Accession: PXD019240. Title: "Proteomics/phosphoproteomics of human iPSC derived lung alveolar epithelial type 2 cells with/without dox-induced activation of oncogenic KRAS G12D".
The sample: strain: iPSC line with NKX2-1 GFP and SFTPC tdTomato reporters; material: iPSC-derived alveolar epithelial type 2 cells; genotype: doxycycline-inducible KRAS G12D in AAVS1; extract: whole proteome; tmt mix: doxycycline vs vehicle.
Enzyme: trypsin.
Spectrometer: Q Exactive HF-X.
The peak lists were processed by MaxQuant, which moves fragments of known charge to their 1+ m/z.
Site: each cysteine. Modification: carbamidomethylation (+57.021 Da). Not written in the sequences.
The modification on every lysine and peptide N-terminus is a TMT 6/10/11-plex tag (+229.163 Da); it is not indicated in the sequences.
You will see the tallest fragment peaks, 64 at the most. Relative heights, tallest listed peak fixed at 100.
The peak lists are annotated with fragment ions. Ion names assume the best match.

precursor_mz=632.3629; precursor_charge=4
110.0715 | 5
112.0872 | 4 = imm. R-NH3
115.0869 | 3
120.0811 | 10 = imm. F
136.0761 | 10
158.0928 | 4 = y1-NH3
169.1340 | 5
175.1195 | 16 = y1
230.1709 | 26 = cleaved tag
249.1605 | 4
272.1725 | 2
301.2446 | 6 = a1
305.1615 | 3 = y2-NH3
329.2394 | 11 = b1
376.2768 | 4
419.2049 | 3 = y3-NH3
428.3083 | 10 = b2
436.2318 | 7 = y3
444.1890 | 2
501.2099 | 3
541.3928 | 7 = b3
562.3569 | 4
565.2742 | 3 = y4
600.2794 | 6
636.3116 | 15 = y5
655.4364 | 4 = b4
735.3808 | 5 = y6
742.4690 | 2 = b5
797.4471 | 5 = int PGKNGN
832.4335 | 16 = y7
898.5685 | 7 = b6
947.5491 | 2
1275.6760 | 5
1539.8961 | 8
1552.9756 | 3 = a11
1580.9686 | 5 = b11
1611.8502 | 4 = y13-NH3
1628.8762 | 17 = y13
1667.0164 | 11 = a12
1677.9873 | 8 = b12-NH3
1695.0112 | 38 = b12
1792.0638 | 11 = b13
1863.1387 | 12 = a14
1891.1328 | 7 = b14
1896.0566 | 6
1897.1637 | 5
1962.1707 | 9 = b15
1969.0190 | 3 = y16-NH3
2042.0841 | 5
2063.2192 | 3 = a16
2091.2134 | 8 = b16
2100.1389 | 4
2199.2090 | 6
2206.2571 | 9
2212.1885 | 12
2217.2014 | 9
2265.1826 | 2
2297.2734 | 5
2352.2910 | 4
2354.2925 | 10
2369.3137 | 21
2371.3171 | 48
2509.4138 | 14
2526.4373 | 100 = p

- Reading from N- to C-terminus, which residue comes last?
  It is arginine (R).

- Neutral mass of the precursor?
  2525.422 Da, found by subtracting 1.00728 from the m/z and multiplying the difference by 4.

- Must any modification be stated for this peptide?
  No modifications to list.

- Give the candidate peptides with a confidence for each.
  VVLNSRPGKNGNPVAENFR
How sure: 0.99
Competing matches: none in contention

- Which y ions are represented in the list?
  y1, y3, y4, y5, y6, y7 and y13.